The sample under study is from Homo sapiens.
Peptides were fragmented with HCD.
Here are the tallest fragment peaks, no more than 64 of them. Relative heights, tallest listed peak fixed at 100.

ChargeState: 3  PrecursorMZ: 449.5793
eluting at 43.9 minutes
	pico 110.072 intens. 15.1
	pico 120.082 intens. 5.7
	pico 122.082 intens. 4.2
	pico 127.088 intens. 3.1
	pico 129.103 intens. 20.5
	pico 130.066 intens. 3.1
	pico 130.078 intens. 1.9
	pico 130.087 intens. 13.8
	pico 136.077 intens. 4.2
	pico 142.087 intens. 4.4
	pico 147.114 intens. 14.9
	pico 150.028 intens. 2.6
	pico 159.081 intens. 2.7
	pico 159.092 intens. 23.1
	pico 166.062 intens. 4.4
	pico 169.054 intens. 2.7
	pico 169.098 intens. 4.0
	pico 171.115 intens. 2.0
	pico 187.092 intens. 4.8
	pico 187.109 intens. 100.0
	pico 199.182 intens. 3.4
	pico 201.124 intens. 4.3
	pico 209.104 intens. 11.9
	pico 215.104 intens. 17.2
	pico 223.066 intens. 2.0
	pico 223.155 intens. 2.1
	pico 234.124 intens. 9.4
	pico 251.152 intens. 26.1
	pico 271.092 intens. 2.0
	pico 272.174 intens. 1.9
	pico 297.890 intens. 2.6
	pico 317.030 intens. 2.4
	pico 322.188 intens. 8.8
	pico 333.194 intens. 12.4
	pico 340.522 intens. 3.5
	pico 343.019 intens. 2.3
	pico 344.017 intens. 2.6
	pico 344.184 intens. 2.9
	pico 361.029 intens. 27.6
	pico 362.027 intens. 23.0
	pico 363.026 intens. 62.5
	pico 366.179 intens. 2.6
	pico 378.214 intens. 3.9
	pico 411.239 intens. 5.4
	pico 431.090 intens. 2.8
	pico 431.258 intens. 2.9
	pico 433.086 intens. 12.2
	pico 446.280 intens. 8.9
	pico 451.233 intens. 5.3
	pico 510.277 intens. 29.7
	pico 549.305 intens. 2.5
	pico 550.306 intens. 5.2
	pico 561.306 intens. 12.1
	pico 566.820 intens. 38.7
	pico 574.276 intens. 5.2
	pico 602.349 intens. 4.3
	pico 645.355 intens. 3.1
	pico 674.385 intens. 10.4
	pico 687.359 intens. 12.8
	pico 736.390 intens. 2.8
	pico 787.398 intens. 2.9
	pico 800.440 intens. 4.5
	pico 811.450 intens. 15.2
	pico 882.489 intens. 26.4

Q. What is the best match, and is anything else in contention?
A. DVLHAHLDIWK, firm, 99%

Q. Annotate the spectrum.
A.
187.109,a2
566.820,y9²⁺
510.277,y8²⁺
882.489,y7
251.152,int. LH
159.092,imm W
129.103,y1-H2O
215.104,b2
811.450,y6
110.072,imm H
147.114,y1
130.087,y1-NH3
333.194,y2
561.306,y4
209.104,int. HA
674.385,y5
446.280,y3
322.188,int. LHA
411.239,y10³⁺
451.233,b8²⁺
378.214,y9³⁺
340.522,y8³⁺
366.179,int. HLD
223.155,int. LH-CO